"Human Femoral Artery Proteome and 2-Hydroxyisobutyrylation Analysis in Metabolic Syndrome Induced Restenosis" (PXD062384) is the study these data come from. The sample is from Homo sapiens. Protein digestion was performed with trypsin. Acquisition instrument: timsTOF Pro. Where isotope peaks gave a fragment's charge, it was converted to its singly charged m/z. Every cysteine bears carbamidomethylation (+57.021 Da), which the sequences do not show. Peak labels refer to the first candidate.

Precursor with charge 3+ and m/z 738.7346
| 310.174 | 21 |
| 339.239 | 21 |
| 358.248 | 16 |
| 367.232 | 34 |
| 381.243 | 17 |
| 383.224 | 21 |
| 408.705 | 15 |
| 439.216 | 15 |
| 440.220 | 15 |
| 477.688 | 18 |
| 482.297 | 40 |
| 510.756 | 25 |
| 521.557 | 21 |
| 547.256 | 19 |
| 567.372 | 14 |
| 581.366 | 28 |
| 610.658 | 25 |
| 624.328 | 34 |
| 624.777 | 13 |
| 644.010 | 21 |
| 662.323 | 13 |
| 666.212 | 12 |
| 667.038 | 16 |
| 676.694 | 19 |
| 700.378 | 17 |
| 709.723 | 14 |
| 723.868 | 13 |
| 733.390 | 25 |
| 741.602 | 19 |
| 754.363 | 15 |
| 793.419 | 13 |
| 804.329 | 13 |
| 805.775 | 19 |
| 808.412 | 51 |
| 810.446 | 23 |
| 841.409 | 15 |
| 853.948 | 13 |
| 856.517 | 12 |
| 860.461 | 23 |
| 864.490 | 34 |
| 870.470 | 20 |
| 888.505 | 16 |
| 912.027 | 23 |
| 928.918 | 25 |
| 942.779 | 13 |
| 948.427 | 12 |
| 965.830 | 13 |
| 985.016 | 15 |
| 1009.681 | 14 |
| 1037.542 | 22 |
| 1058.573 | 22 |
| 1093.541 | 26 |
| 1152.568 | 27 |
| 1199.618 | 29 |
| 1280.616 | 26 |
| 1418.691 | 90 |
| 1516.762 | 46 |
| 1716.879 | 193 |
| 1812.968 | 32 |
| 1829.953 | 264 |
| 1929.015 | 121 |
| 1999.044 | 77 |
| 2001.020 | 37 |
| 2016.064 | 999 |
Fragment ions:
310.174 → y2
367.232 → b4-H2O
439.216 → y3
510.756 → y8-NH3++
581.366 → b6-H2O
624.328 → y5
808.412 → y13++
888.505 → b16++
1037.542 → y8
1152.568 → y9
1280.616 → y10
1516.762 → y12
1716.879 → y14
1829.953 → y15
1929.015 → y16
1999.044 → y17-NH3
2016.064 → y17
Hits: {"VVSVLTVVHQDWLNGKEYK": "confident, 99%"}
Molecular formula: C102H160N26O29
Theoretical neutral mass: 2213.1845 Da
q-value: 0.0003
Source protein: Immunoglobulin heavy constant gamma 2 (IGHG2, P01859)
Protein positions: 181-199
Observed mass: 2213.182 Da